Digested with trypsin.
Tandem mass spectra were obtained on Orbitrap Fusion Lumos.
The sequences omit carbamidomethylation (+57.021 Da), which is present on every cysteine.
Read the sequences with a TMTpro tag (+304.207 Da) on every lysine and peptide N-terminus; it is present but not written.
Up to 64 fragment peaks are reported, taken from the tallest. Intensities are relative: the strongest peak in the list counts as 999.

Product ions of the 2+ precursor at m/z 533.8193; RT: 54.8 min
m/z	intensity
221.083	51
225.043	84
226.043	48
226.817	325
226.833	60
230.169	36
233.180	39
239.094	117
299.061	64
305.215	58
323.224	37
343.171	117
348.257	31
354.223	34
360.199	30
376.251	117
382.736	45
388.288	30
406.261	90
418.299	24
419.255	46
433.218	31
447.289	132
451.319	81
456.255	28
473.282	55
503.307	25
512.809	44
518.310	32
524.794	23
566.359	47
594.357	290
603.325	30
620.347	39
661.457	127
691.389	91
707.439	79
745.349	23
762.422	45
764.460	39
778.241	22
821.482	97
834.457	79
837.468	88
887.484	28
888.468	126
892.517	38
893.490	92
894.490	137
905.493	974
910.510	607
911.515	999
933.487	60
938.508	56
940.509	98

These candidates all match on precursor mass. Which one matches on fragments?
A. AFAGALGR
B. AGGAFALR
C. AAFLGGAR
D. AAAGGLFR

C (AAFLGGAR).

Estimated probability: 99%
Labelled peaks: {"b3": 594.357, "b2": 447.289, "y4-NH3": 343.171, "b1": 376.251, "b6": 821.482, "y7": 691.389, "b4": 707.439, "intact tag": 305.215, "y5": 473.282, "a3": 566.359, "y6": 620.347, "b5": 764.460, "b7": 892.517, "a1": 348.257, "y6-NH3": 603.325, "y4": 360.199, "y5-NH3": 456.255}